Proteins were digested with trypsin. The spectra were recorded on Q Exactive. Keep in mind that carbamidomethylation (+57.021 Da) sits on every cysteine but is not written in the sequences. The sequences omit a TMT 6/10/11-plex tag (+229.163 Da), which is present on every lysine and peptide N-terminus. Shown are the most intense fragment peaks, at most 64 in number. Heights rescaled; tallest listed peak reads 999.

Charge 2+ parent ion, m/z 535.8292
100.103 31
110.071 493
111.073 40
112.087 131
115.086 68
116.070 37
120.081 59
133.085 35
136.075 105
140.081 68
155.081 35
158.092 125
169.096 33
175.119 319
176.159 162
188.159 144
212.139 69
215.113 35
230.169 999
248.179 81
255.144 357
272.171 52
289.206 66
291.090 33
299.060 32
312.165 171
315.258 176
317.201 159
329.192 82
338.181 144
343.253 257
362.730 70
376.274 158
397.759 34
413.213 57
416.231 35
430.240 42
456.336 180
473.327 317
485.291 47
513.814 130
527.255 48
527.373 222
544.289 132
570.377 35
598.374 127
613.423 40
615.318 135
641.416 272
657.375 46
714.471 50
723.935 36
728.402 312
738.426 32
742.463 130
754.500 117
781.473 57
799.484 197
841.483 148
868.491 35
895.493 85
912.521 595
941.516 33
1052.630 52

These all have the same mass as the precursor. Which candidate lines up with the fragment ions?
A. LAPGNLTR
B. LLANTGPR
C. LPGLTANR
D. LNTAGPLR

Selected: B, LLANTGPR. Count of matched b and y ions: 5 for A, 12 for B, 3 for C and 3 for D.

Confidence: 99%
Fragment matches:
  230.169 tag ion
  255.144 y2-NH3
  175.119 y1
  728.402 y7
  641.416 b4
  343.253 b1
  527.373 b3
  799.484 b6
  456.336 b2
  315.258 a1
  312.165 y3-NH3
  615.318 y6
  112.087 Imm-R-NH3
  742.463 b5
  158.092 y1-NH3
  329.192 y3
  781.473 b6-H2O
  413.213 y4-NH3
  272.171 y2
  714.471 a5
  527.255 y5-NH3
  430.240 y4
  613.423 a4